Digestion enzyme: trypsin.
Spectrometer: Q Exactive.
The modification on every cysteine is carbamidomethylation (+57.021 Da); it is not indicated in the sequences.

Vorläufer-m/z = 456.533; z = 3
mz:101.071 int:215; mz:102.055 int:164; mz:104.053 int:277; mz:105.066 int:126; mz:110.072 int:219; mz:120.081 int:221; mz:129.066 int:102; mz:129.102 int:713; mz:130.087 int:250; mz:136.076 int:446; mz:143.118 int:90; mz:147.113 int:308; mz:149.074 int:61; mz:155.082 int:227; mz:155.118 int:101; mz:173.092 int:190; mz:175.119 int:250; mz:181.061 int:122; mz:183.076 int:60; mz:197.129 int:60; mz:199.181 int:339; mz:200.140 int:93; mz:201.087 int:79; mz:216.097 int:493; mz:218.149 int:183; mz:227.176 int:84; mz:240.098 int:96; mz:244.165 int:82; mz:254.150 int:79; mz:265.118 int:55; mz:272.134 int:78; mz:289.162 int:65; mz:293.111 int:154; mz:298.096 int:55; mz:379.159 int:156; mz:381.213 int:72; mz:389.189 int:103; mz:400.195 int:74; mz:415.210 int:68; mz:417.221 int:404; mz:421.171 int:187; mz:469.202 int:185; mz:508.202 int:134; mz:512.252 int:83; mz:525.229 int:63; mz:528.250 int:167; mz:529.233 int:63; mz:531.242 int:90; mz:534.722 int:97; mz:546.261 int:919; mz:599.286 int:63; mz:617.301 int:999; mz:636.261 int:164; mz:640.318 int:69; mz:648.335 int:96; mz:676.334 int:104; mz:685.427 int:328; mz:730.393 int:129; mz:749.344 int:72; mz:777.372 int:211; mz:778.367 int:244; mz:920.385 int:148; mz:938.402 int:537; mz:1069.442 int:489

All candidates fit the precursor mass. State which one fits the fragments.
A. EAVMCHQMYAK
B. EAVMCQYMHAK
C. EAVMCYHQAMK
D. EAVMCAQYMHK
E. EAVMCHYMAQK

Chosen: A (EAVMCHQMYAK). b and y ions that find a matching peak: 10 for A, 7 for B, 6 for C, 7 for D and 7 for E.

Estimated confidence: confident, 99%
Fragment ions: 129.10 y1-H2O, 136.08 immonium Y, 147.11 y1, 104.05 immonium M, 130.09 y1-NH3, 110.07 immonium H, 101.07 immonium Q, 777.37 y6, 173.09 a2, 469.20 y7²⁺, 218.15 y2, 102.06 a1, 920.39 y7-NH3, 389.19 y6²⁺, 534.72 y8²⁺, 200.14 y2-H2O, 512.25 y4, 201.09 b2, 381.21 y3, 640.32 y5, 183.08 b2-H2O